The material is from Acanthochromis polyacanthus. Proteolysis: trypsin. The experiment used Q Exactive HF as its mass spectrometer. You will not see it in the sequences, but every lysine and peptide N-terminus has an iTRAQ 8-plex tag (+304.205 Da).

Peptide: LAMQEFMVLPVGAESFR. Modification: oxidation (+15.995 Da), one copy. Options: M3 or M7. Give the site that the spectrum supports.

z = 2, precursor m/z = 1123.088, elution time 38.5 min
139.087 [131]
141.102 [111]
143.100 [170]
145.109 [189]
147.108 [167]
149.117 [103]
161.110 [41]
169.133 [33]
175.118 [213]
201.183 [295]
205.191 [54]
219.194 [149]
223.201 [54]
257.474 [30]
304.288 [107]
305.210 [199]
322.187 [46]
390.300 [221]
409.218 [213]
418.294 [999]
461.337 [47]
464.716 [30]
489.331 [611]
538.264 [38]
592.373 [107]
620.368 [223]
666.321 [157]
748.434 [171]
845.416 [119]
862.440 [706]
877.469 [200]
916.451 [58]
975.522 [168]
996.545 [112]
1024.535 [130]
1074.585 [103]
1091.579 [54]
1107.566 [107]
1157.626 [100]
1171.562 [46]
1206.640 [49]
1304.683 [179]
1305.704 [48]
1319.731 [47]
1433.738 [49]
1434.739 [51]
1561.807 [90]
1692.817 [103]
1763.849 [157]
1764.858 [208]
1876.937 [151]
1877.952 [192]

b3 at 620.368, b4 at 748.434 and b5 at 877.469 will fit M7 but will not fit M3. The residue carrying it is M7: LAMQEFM[Oxidation]VLPVGAESFR.

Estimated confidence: firm
Assigned peaks: 418.294 = b1 | 862.440 = y8 | 489.331 = b2 | 620.368 = b3 | 390.300 = a1 | 409.218 = y3 | 175.118 = y1 | 877.469 = b5 | 305.210 = whole tag | 748.434 = b4 | 975.522 = y9 | 666.321 = y6 | 1024.535 = b6 | 845.416 = y8-NH3 | 996.545 = a6 | 592.373 = a3 | 1074.585 = y10 | 1157.626 = y11-CH4SO | 1434.739 = y13-CH4SO isotope | 1206.640 = b8-CH4SO | 1433.738 = y13-CH4SO | 461.337 = a2 | 1319.731 = b9-CH4SO | 322.187 = y2 | 1171.562 = b7 | 538.264 = y4